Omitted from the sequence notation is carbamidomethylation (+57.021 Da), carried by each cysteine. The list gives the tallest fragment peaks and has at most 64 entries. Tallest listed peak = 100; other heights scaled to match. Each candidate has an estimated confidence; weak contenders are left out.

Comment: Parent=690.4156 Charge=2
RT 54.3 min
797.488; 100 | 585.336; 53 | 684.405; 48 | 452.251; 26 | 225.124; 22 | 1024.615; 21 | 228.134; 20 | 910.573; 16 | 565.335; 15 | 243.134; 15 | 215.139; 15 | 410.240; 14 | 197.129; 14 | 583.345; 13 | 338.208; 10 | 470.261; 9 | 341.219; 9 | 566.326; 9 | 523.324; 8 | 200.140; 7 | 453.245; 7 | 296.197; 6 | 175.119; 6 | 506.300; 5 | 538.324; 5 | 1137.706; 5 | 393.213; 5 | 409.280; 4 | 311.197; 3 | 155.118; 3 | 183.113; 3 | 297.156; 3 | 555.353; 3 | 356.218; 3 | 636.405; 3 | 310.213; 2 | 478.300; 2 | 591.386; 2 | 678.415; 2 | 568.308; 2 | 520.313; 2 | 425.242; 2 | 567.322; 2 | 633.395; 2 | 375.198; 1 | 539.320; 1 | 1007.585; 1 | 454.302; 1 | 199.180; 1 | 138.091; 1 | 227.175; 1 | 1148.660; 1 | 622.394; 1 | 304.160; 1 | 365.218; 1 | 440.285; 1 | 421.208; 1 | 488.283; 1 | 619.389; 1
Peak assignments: 175.119 = y1+ | 197.129 = internal VP | 199.180 = internal II-CO | 200.140 = internal IN-CO | 215.139 = a2+ | 225.124 = b2-H2O+ | 227.175 = internal II | 228.134 = internal IN | 243.134 = b2+ | 304.160 = y2+ | 310.213 = internal IVP | 338.208 = b3-H2O+ | 341.219 = internal IIN | 356.218 = b3+ | 375.198 = y3+ | 440.285 = internal NIIV | 452.251 = b4-H2O+ | 454.302 = internal IINI | 470.261 = b4+ | 488.283 = y4+ | 555.353 = a5+ | 565.335 = b5-H2O+ | 567.322 = y5-H2O+ | 568.308 = y5-NH3+ | 583.345 = b5+ | 585.336 = y5+ | 678.415 = b6-H2O+ | 684.405 = y6+ | 797.488 = y7+ | 910.573 = y8+ | 1007.585 = y9-NH3+ | 1024.615 = y9+ | 1137.706 = y10+
Best hit: [Acetyl]-SIINIIVPLAER - 0.99
Modifications: acetylation on the N-terminus
Molecular formula: C63H110N16O18
Monoisotopic mass: 1378.8184 Da
Share of listed intensity explained: 82%
Backbone bonds with an ion: 10 of 11
Organism: Homo sapiens
Measured neutral mass: 1378.817 Da

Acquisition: Material from Homo sapiens was analysed. The digesting enzyme was trypsin. The experiment used HCD for fragmentation.